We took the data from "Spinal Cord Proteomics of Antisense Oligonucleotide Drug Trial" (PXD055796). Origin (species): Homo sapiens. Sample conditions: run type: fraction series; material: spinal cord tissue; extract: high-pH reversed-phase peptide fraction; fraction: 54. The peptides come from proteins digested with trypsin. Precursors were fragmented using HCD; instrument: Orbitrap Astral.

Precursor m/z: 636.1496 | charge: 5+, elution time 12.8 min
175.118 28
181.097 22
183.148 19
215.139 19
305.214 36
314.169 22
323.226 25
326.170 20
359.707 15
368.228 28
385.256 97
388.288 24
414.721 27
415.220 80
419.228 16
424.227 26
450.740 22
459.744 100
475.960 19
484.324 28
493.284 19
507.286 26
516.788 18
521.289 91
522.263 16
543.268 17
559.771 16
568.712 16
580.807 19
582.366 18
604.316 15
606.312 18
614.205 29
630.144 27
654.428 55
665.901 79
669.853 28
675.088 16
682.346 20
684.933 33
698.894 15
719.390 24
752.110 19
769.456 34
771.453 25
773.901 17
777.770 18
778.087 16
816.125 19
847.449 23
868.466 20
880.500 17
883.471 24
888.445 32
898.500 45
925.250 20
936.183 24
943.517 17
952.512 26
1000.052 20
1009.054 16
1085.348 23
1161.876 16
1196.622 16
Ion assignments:
  175.118 y1
  385.256 y3
  484.324 y4
  654.428 y6
  769.456 y7
  898.500 y8
  665.901 y9++
  952.512 y14++
  1009.054 y15++
  521.289 b2
  719.390 b4
  847.449 b5
  368.228 y3-NH3
  771.453 y11-NH3++
  943.517 y14-H2O++
  1000.052 y15-H2O++
  314.169 internal-ALE
  305.214 tag ion
Leading candidate: [TMTpro]-SEPTQALELTEDDIK[TMTpro]EDGIVPLR [99%]
Mods: a TMTpro tag on the N-terminus and a TMTpro tag on K15
Elemental formula: C126[13C]14H232N30[15N]4O48
Theoretical neutral mass: 3175.7109 Da
Precursor mass error: +0.2 ppm
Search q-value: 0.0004
Protein: Thioredoxin-like protein 1 (TXNL1, O43396)
Location: 212-234
Observed mass: 3175.712 Da
Residues whose order the peaks leave open: S1-E2, P3-T4, A6-E8, T10-I14, G18-I19, P21-L22